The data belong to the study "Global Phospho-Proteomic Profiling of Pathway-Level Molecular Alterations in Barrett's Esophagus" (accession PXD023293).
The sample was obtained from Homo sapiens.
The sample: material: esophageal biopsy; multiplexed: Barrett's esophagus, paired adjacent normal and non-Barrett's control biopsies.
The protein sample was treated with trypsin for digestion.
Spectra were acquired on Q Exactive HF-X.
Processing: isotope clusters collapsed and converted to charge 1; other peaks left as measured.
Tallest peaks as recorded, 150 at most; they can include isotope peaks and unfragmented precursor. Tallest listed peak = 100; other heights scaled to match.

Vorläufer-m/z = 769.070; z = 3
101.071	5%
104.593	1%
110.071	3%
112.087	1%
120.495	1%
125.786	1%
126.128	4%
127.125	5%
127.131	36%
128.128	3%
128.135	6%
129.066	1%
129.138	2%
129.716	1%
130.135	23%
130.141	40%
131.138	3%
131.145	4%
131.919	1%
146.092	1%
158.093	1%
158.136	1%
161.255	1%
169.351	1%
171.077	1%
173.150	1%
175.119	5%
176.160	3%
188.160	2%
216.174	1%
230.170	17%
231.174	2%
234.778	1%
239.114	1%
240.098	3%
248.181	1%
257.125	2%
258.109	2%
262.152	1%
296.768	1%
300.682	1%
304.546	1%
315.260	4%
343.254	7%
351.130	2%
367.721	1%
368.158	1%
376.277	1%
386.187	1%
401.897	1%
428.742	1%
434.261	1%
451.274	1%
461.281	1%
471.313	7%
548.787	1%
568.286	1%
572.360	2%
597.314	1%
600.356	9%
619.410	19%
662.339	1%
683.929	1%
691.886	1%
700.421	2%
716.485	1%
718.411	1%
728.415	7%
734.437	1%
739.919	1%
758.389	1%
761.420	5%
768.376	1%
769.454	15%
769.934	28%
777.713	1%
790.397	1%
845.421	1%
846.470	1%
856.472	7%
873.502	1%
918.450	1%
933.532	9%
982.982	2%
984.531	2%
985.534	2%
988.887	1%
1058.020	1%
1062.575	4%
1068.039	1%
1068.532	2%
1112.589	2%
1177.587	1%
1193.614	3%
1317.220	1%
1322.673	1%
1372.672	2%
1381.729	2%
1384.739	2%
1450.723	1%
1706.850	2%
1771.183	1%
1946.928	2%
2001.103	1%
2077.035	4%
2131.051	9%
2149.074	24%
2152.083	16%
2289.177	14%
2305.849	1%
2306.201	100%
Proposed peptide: [TMT6plex]-LQEQQQQMEAQDK[TMT6plex]SR [near certain, 99%]
PTMs: a TMT 6/10/11-plex tag on the N-terminus and a TMT 6/10/11-plex tag on K13; Elemental formula: C89[13C]8H163N27[15N]2O33S; Calculated mass: 2304.1898 Da; Intensity explained: 46%; From protein: Guanylate-binding protein 6 (GBP6, Q6ZN66); Residues: 509-523; Stretches of unproven order: A10-Q11
Ions assigned: Q immonium = 101.071; R-NH3 immonium = 112.087; reporter = 126.128; reporter = 127.125; reporter = 127.131; reporter = 128.128; reporter = 128.135; reporter = 129.138; reporter = 130.135; reporter = 130.141; reporter = 131.138; reporter = 131.145; y1-NH3+ = 158.093; y1+ = 175.119; tag ion = 230.170; tag ion isotope = 231.174; y2+ = 262.152; a1+ = 315.260; b1+ = 343.254; y4++ = 367.721; b2+ = 471.313; a3+ = 572.360; y8++ = 597.314; b3+ = 600.356; y3+ = 619.410; a4+ = 700.421; b4+ = 728.415; y4+ = 734.437; b5+ = 856.472; y6+ = 933.532; b6+ = 984.531; y7+ = 1062.575; b7+ = 1112.589; y8+ = 1193.614; b9+ = 1372.672